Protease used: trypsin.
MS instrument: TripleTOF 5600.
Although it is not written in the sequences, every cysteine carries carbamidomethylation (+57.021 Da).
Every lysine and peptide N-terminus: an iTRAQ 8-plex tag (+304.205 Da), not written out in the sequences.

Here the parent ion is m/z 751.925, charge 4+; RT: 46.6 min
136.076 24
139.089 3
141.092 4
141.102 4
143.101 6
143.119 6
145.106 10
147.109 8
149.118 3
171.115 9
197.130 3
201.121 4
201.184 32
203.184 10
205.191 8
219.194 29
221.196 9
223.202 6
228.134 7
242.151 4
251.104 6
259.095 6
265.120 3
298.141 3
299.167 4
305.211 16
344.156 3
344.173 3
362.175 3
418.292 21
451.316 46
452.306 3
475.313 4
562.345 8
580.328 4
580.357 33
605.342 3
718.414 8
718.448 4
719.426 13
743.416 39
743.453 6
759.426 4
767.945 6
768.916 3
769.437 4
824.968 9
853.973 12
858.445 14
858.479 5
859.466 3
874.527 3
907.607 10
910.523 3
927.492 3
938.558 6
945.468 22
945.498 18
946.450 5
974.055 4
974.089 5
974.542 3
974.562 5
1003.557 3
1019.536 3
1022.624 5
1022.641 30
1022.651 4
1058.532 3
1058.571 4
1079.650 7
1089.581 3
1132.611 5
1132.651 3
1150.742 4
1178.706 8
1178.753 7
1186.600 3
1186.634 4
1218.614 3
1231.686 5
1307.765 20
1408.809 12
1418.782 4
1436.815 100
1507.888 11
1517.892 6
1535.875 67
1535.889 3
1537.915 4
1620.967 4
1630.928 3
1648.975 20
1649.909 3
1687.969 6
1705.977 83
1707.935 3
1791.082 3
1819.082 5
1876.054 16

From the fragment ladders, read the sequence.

Converting the precursor at m/z 751.925 (4+) to neutral mass gives 3003.671 Da.

Reading from the C-terminal end, the y series starts at water plus a proton (19.018):
y1 451.316: +432.298 = K(+304.21)
y2 580.357: +129.041 = E
y3 743.416: +163.059 = Y
y4 858.445: +115.029 = D
y5 945.468: +87.023 = S
y6 1058.571: +113.103 = L/I
y? 1186.634: +128.063 = perhaps Q, or A + G (order unknown)
Whole peptide (MH+) minus the last y ion: 1818.04 = an unresolved gap

b-ion ladder, read starting at the N-terminus, from a single proton (1.007):
b1 418.292: +417.285 = L/I with the terminal +304.21
b2 475.313: +57.021 = G
b3 907.607: +432.294 = K(+304.21)
b4 1022.641: +115.034 = a mass that would fit D
b5 1079.650: +57.009 = G
b7 1307.765: +228.115 = perhaps D + L/I, or E + V (order unknown)
b8 1436.815: +129.050 = E
b9 1535.889: +99.074 = V
b10 1648.975: +113.086 = L/I
b11 1705.977: +57.002 = G

Given the precursor mass, the b ion at 1705.977 and the y ion at 1186.634 break bonds that are 113.07 apart: L/I

Result: LGK[gap 115.034]G[gap 228.115]EVLGL[gap 128.063]LSDYEK, incomplete where a mass is shown. Leu and Ile weigh the same, so both are written L.

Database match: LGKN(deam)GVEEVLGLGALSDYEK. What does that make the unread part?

115.034: N(deam), 115.027 by calculation
228.115: VE, 228.111 by calculation
128.063: GA, 128.059 by calculation
Total: 3003.690 Da calculated, 3003.671 Da from the precursor.

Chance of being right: 0.99
Fragment annotation:
136.076 imm(Y)
201.121 internal-LS
228.134 internal-GLG
305.211 intact tag
418.292 b(1)
451.316 y(1)
475.313 b(2)
562.345 y(2)-H2O
580.357 y(2)
743.416 y(3)
759.426 b(9)-H2O 2+
858.445 y(4)
907.607 b(3)
938.558 b(13) 2+
945.468 y(5)
974.089 b(14) 2+
1022.641 b(4)
1058.571 y(6)
1079.650 b(5)
1150.742 a(6)
1178.753 b(6)
1186.634 y(8)
1307.765 b(7)
1408.809 a(8)
1418.782 b(8)-H2O
1436.815 b(8)
1507.888 a(9)
1517.892 b(9)-H2O
1535.889 b(9)
1620.967 a(10)
1630.928 b(10)-H2O
1648.975 b(10)
1687.969 b(11)-H2O
1705.977 b(11)
1791.082 a(12)
1819.082 b(12)
1876.054 b(13)